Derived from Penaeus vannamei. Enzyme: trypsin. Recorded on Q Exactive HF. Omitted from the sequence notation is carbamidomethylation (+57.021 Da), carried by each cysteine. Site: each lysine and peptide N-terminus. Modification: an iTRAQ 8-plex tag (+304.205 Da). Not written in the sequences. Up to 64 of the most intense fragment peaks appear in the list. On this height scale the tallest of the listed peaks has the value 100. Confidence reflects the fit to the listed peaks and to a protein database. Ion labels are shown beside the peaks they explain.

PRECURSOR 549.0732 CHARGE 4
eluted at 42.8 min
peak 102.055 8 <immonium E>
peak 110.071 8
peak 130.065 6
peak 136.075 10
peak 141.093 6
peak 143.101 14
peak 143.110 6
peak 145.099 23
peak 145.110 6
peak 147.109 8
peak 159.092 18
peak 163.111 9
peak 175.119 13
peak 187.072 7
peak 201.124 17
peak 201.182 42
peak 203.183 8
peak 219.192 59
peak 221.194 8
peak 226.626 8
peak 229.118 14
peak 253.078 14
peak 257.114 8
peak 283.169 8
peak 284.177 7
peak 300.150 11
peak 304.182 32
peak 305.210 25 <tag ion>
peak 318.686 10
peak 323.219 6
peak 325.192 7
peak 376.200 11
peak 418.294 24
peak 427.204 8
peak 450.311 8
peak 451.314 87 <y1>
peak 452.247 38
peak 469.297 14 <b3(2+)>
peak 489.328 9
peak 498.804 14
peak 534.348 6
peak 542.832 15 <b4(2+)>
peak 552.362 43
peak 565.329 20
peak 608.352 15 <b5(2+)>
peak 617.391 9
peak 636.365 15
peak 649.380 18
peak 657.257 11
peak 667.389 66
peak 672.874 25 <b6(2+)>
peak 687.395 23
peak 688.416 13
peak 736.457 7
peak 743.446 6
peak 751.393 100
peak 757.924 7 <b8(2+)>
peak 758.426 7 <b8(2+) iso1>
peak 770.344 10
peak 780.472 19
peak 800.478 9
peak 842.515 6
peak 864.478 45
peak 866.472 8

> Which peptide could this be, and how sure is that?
{"AKEFMELGEVK": "99%"}
Likely also present: M(+15.99)LADIIDTK (3+), giving y2 (552.36); b2 (565.33); b3 (636.37); y3 (667.39); b4 (751.39); y4 (780.47); b5 (864.48)